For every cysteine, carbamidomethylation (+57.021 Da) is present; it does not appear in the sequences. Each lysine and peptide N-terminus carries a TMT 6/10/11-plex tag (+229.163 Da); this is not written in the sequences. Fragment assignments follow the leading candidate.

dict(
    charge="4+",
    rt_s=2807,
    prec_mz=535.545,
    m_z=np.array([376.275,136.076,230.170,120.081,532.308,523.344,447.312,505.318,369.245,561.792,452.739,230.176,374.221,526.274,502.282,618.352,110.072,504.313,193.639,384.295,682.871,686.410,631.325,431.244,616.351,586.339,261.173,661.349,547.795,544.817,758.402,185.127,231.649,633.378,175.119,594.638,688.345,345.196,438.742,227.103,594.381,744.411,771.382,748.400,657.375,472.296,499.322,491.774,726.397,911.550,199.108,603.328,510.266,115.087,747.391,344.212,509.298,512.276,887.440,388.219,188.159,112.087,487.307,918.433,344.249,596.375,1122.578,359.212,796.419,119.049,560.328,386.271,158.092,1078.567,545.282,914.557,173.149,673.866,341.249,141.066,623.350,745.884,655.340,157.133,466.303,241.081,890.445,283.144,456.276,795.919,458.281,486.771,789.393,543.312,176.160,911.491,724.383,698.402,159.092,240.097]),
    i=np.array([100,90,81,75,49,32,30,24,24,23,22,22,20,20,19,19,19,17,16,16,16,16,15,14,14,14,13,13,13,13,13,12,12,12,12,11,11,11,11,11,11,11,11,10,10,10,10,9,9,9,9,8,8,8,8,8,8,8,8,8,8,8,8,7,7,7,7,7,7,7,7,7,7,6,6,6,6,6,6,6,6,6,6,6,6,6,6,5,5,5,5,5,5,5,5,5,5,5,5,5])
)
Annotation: y1 +K 376.275 | y2 +E 505.318 | y3 +Q 633.378 | y4 +D 748.400 | y6++ +LR 509.298 | y7++ +A 544.817 | y8++ +F 618.352 | y9++ +E 682.871 | y10++ +E 747.391 | y11++ +P 795.919 | b1 +R 386.271 | b1++ 193.639 | b4++ +YPE 388.219 | b5++ +E 452.739 | b6++ +F 526.274 | b7 +A 1122.578 | b7++ 561.792 | y2-H2O 487.307 | y3-NH3 616.351 | y9-H2O++ 673.866 | b2-NH3 532.308 | b4-NH3 758.402 | b5-NH3 887.440 | int AL-CO 157.133 | int AL 185.127 | int PE-CO 199.108 | int PE 227.103 | Imm-R-NH3 112.087 | Imm-F 120.081 | Imm-Y 136.076 | whole tag 230.170 | y11++ isotope 796.419
Peptide: RYPEEFALRDQEK
ID confidence: 0.99
Modifications: only the fixed ones; Chemical formula: C90[13C]8H153N23[15N]2O28; Share of listed intensity explained: 51%; Backbone bonds with an ion: 11 of 12; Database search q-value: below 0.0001; Source protein: 6-phosphofructo-2-kinase/fructose-2,6-bisphosphatase 2 (PFKFB2, O60825); Species: Homo sapiens

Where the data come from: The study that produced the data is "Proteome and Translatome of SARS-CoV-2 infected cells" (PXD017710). This one is from Homo sapiens. Human cells were infected with SARS-CoV-2 and their proteome and translatome were profiled at 2, 6, 10 and 24 hours after infection. Samples were multiplexed with TMT labelling, with a bridge channel of control sample, and the pooled multiplex was fractionated by high-pH reversed-phase chromatography. Sample conditions: run type: fraction series; material: cells; fraction: 3. Digestion protease: trypsin. The instrument in this experiment was Q Exactive HF; ions were fragmented by HCD.